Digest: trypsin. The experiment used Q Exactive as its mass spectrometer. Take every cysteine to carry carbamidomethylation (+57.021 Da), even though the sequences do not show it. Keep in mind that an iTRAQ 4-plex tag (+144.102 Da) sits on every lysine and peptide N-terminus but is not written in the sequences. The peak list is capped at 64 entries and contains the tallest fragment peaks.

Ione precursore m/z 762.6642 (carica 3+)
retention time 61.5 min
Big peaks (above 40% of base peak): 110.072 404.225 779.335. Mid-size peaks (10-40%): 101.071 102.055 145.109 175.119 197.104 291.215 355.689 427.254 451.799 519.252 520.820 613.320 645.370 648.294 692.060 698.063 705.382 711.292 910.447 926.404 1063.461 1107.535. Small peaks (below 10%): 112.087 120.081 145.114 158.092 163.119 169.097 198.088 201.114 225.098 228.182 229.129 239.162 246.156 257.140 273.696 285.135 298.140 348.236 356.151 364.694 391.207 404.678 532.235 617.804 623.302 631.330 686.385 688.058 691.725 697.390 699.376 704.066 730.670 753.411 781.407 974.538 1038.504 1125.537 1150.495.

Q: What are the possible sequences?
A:
  RGS[Phospho]GEPAEQSHFMEDGTAR [0.99]

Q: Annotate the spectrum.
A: 101.071 = immonium Q; 102.055 = immonium E; 110.072 = immonium H; 112.087 = immonium R-NH3; 120.081 = immonium F; 145.109 = tag ion; 158.092 = y_1-NH3; 169.097 = internal PA; 175.119 = y_1; 197.104 = internal SH-CO; 225.098 = internal SH; 229.129 = y_2-NH3; 246.156 = y_2; 257.140 = internal HF-CO; 285.135 = internal HF; 298.140 = internal EPA; 355.689 = b_6-H3PO4²⁺; 356.151 = b_5²⁺; 391.207 = b_7-H3PO4²⁺; 404.225 = y_4; 404.678 = b_6²⁺; 427.254 = b_3-H3PO4; 519.252 = y_5; 532.235 = y_9²⁺; 613.320 = b_5-H3PO4; 648.294 = y_6; 711.292 = b_5; 779.335 = y_7; 781.407 = b_7-H3PO4; 910.447 = b_8-H3PO4; 926.404 = y_8; 1038.504 = b_9-H3PO4; 1063.461 = y_9; 1125.537 = b_10-H3PO4; 1150.495 = y_10